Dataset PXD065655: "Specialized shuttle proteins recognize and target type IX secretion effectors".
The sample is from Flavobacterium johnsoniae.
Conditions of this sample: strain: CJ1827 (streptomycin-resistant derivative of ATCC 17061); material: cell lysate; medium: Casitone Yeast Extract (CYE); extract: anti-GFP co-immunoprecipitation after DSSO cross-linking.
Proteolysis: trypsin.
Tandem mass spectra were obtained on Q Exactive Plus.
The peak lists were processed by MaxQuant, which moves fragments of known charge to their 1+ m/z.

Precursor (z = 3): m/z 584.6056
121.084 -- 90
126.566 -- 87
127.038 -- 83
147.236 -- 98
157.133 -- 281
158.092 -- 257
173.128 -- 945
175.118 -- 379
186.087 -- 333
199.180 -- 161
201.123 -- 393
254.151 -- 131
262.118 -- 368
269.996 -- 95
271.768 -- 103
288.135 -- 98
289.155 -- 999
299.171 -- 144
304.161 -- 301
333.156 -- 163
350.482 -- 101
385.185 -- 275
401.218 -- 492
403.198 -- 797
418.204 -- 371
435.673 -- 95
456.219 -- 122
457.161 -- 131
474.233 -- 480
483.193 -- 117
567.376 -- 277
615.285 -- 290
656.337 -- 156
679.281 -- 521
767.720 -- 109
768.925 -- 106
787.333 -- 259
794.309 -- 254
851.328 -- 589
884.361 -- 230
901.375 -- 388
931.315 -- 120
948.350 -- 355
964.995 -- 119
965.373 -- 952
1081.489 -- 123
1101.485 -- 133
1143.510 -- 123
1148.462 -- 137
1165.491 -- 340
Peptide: [Formyl]-IFNAISLNGDNM[Oxidation]NER, probability 85%
Modified residues: formylation on the N-terminus and oxidation on M12
Calculated monoisotopic mass: 1750.7944 Da
Share of listed intensity explained: 77%
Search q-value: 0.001
Species: Flavobacterium johnsoniae
Neutral mass: 1750.795 Da
Order taken from the database: I1-F2, S6-L7, N11-M12
Ions assigned:
m/z 289.155: b2
m/z 965.373: y8
m/z 173.128: int(IS-CO)
m/z 403.198: b3
m/z 851.328: y7
m/z 679.281: y5
m/z 474.233: b4
m/z 201.123: int(IS)
m/z 901.375: y8-CH4SO
m/z 175.118: y1
m/z 418.204: y3
m/z 262.118: int(FN)
m/z 948.350: y8-NH3
m/z 1165.491: y10
m/z 186.087: int(NA)
m/z 304.161: y2
m/z 615.285: y5-CH4SO
m/z 385.185: b3-H2O
m/z 787.333: y7-CH4SO
m/z 158.092: y1-NH3
m/z 794.309: y6
m/z 333.156: int(FNA)
m/z 656.337: b6-H2O
m/z 299.171: int(NAI)
m/z 1148.462: y10-NH3
m/z 1101.485: y10-CH4SO
m/z 456.219: b4-H2O
m/z 483.193: y8++